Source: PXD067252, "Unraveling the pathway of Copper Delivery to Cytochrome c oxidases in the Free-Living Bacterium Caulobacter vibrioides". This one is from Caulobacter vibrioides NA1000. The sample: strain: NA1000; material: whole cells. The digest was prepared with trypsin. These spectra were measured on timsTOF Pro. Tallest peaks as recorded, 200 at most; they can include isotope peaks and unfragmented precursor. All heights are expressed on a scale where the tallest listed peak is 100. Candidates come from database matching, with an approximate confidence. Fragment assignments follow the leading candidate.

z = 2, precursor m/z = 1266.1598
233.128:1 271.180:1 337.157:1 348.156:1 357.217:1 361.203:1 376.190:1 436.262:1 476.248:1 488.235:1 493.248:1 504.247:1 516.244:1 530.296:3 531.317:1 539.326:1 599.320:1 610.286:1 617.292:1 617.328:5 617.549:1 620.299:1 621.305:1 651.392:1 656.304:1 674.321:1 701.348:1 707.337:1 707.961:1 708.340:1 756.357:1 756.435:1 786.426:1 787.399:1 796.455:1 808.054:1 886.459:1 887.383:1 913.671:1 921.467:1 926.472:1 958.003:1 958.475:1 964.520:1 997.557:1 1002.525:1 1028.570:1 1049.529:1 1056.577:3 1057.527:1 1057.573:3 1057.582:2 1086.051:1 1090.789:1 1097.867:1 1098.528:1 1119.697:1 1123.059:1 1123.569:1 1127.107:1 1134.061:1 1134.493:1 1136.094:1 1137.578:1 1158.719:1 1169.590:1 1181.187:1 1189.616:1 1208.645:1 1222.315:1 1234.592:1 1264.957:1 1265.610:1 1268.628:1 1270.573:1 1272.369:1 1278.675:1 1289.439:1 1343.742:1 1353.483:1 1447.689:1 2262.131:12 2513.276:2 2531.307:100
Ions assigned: y3 = 361.203, y5 = 620.299, y6 = 707.337, y8 = 921.467, y9 = 1049.529, y18^2 = 958.003, y21 = 2262.131, b5 = 530.296, b6 = 617.328, b9 = 886.459, b11 = 1056.577, y21-NH3^2 = 1123.059, b6-H2O = 599.320, a11 = 1028.570, prec = 2531.307, b11 iso1 = 1057.573, b11 iso1 = 1057.582, y21-NH3^2 iso1 = 1123.569
Proposed sequence: VGIPYSPATGLPIESQTISQMVDK
Probability correct: 60%
Observed mass: 2530.305 Da